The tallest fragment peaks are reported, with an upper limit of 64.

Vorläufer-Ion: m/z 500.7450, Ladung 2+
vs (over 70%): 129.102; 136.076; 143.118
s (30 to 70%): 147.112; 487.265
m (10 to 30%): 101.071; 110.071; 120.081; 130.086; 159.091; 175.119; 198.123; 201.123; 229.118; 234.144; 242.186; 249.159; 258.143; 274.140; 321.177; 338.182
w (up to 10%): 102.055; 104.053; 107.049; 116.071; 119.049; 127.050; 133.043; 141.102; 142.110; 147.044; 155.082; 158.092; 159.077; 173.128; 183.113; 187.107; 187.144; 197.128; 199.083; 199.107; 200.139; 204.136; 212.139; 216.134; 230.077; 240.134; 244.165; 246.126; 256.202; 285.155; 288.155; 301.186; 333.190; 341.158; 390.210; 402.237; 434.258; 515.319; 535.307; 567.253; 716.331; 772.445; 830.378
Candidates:
  (cam)-LNNDPGWK (0.90)
Formula: C44H65N13O14
Precursor mass error: -1.9 ppm
Share of listed intensity explained: 37%
Protein's organism: Mus musculus
Observed mass: 999.475 Da
Ions assigned:
m/z 129.102: y1-H2O
m/z 130.086: y1-NH3
m/z 143.118: a1
m/z 147.112: y1
m/z 159.091: immonium W
m/z 285.155: b2
m/z 333.190: y2
m/z 341.158: internal PGW
m/z 390.210: y3
m/z 487.265: y4
m/z 716.331: y6
m/z 830.378: y7

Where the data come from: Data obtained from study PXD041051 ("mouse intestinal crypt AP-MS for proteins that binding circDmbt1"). The sample originates from Mus musculus. The sample: material: intestinal crypt protein extract; treatment: circDmbt1 RNA probe pull-down; extract: biotin RNA probe pull-down eluate. The protease used was trypsin. The instrument in this experiment was Q Exactive; ions were fragmented by HCD.